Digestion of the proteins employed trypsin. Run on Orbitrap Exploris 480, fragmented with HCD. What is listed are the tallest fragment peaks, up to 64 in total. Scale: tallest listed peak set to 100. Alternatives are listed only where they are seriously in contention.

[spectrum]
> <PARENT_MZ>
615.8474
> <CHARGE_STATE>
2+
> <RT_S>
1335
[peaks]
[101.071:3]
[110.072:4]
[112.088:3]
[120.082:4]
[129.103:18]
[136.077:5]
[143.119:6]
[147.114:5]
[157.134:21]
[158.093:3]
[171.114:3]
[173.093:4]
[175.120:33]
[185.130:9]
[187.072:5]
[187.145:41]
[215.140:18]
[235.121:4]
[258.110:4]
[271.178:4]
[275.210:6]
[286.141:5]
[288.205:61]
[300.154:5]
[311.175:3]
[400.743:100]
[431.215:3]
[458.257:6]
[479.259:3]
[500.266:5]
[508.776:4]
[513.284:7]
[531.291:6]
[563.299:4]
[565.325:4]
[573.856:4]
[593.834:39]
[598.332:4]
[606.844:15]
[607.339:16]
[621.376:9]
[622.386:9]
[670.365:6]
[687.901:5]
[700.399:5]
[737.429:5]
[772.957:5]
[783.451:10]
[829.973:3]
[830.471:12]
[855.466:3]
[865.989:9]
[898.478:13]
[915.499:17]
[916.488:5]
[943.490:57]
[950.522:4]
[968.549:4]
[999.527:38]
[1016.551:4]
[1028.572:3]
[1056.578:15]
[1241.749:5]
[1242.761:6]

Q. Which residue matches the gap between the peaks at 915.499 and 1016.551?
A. The spacing comes out at 101.052. That corresponds to threonine (T), residue mass 101.048.

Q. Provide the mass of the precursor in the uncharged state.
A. 1229.680 Da. Working: subtract the proton mass 1.00728 from the m/z, then multiply by 2.

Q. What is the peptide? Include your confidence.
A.
#1 TLTDLRNELR - confident, 99%

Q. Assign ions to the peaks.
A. 112.088 imm. R-17; 158.093 y1-17; 175.120 y1; 187.145 a2; 215.140 b2; 271.178 y2-17; 288.205 y2; 400.743 y6^2; 431.215 b4; 458.257 y7^2; 500.266 y8-17^2; 508.776 y8^2; 513.284 y4-18; 531.291 y4; 565.325 y9^2; 606.844 precursor-18^2; 607.339 precursor-17^2; 670.365 y5-17; 700.399 b6; 783.451 y6-17; 898.478 y7-17; 915.499 y7; 943.490 b8; 999.527 y8-17; 1016.551 y8; 1028.572 a9; 1056.578 b9